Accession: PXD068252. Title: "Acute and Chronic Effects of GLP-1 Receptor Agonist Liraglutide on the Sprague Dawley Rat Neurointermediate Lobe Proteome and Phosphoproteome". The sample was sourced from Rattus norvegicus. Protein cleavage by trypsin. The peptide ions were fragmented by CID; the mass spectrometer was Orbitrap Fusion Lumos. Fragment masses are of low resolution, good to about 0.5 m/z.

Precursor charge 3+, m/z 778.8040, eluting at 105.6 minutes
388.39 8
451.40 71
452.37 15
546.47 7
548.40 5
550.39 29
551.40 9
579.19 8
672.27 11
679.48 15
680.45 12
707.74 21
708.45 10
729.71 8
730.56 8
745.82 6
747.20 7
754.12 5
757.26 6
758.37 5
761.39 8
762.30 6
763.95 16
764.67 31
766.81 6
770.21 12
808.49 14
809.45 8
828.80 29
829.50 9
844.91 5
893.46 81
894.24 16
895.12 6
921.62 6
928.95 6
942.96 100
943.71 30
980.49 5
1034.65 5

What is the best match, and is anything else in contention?
IK(tmtpro)PVVDSLWALEEVK(tmtpro)
Match confidence: 99%
Alternative assignments: none

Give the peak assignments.
y1 (451.40), y2 (550.39), y3 (679.48), y4 (808.49), y5 (921.62), b2 (546.47), b8++ (579.19), b9++ (672.27), b10++ (707.74), b11++ (763.95), b12++ (828.80), b13++ (893.46), b14++ (942.96), y1 M+1 (452.37), y2 M+1 (551.40), y4 M+1 (809.45)

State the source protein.
Vesicle amine transport 1-like (Vat1l, M0R3N4), residues 345 to 359.